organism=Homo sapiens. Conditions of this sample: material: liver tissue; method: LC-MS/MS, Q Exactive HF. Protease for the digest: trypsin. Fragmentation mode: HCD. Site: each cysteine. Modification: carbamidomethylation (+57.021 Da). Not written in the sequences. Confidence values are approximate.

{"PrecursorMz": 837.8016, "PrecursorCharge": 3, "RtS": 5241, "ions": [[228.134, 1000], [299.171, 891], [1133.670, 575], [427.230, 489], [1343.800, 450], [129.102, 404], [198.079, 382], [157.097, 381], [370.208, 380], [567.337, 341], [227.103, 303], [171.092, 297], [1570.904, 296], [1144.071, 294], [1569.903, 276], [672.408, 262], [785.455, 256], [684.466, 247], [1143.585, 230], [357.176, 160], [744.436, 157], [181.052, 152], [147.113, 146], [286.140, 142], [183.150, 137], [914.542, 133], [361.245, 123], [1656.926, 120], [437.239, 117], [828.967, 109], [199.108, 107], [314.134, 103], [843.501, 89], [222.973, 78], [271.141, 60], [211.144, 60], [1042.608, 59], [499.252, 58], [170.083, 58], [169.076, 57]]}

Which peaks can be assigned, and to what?
129.102 = a1, 147.113 = y1, 157.097 = b1, 183.150 = int. PL-CO, 199.108 = int. PT, 211.144 = int. PL, 227.103 = int. PE, 228.134 = b2, 271.141 = int. AAAG, 286.140 = int. GLD, 299.171 = b3, 314.134 = int. SPE, 357.176 = int. AGLD, 361.245 = y3, 370.208 = b4, 427.230 = b5, 437.239 = int. PEPL, 567.337 = y10 2+, 672.408 = y12 2+, 684.466 = y6, 785.455 = y14 2+, 828.967 = y15 2+, 1133.670 = y10, 1343.800 = y12, 1569.903 = y14, 1570.904 = y14 isotope, 1656.926 = y15

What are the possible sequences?
(+43.01)-IAAAGLDVTSPEPLPTNHPLLTLK [near certain]

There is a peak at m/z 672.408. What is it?
m/z 672.408: y12 2+, the last 12 residues (PLPTNHPLLTLK), charge 2+.

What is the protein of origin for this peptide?
Glyoxylate reductase/hydroxypyruvate reductase (GRHPR, Q9UBQ7), residues 263 to 286.